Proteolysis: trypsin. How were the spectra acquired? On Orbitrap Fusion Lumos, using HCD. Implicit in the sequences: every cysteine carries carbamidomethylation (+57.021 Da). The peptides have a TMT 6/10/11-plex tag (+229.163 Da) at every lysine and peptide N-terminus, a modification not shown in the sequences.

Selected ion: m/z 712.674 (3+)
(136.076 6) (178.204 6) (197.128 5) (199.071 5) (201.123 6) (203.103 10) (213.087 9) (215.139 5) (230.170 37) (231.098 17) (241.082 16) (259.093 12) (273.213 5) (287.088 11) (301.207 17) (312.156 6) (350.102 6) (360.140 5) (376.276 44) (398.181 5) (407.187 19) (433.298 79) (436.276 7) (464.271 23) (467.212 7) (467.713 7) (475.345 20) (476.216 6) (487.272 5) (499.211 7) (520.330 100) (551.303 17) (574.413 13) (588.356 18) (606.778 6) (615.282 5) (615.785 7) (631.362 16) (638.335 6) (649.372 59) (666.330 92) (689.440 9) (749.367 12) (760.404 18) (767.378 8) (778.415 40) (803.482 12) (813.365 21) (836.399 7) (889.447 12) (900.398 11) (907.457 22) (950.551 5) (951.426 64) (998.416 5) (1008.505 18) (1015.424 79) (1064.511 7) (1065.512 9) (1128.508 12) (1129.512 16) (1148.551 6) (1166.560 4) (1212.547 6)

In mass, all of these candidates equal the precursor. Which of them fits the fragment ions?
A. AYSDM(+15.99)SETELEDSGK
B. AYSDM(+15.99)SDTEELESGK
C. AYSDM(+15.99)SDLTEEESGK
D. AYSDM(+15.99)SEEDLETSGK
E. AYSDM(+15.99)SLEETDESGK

Pick C, AYSDM(+15.99)SDLTEEESGK. Looking at matched b and y ions, we get 9 for A, 11 for B, 15 for C, 9 for D and 10 for E.

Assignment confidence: almost certain
Peak labels: 136.076 -> imm Y | 197.128 -> int LT-H2O | 203.103 -> int TE-CO | 213.087 -> int TE-H2O | 215.139 -> int LT | 230.170 -> whole tag | 231.098 -> int TE | 241.082 -> int EE-H2O | 259.093 -> int EE | 273.213 -> a1 | 301.207 -> b1 | 350.102 -> int SDM(+15.99) | 360.140 -> int TEE | 376.276 -> y1 | 433.298 -> y2 | 436.276 -> a2 | 464.271 -> b2 | 520.330 -> y3 | 551.303 -> b3 | 631.362 -> y4-H2O | 638.335 -> a4 | 649.372 -> y4 | 666.330 -> b4 | 749.367 -> b5-CH4SO | 760.404 -> y5-H2O | 778.415 -> y5 | 813.365 -> b5 | 836.399 -> b6-CH4SO | 889.447 -> y6-H2O | 900.398 -> b6 | 907.457 -> y6 | 951.426 -> b7-CH4SO | 1008.505 -> y7 | 1015.424 -> b7 | 1064.511 -> b8-CH4SO | 1065.512 -> b8-CH4SO 13C | 1128.508 -> b8 | 1129.512 -> b8 13C